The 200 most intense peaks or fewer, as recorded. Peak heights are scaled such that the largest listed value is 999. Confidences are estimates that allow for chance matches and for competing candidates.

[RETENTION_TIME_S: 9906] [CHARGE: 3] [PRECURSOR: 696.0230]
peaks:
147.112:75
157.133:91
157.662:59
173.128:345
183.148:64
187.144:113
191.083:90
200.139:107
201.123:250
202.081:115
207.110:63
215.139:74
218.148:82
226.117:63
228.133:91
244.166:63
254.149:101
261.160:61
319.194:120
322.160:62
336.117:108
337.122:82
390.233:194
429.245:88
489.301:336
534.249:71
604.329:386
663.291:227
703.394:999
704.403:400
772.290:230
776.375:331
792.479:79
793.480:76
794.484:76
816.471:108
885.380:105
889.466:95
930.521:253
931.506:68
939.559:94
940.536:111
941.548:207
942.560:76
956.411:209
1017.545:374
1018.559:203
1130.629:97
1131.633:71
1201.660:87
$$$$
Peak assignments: 147.112 = y1; 191.083 = a2; 200.139 = y2-H2O; 201.123 = y2-NH3; 202.081 = internal SN; 218.148 = y2; 228.133 = internal NI; 261.160 = internal FI; 319.194 = y3; 390.233 = y4; 489.301 = y5; 604.329 = y6; 703.394 = y7; 704.403 = y7 iso1; 772.290 = b7; 816.471 = y8; 885.380 = b8; 930.521 = y9; 956.411 = b9; 1017.545 = y10; 1130.629 = y11; 1131.633 = y11 iso1; 1201.660 = y12
Putative IDs: {"MSSFGDFIALSNIVDVATAK": "99%"}
Formula: C93H148N22O30S; Calculated monoisotopic mass: 2085.0452 Da; Precursor error: +0.9 ppm; Cleavages seen: 13 of 19; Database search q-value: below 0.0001; From protein: Bifunctional purine biosynthesis protein ADE16 (ADE16, P54113); Taxon: Saccharomyces cerevisiae; Precursor neutral mass: 2085.047 Da

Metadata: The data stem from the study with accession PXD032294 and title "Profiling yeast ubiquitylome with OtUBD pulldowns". Sample organism: Saccharomyces cerevisiae. Sample conditions: material: whole cell lysate, affinity pulldown eluate; medium: YPD; time: mid-exponential phase. Protease for the digest: trypsin. Tandem mass spectra were obtained on Q Exactive.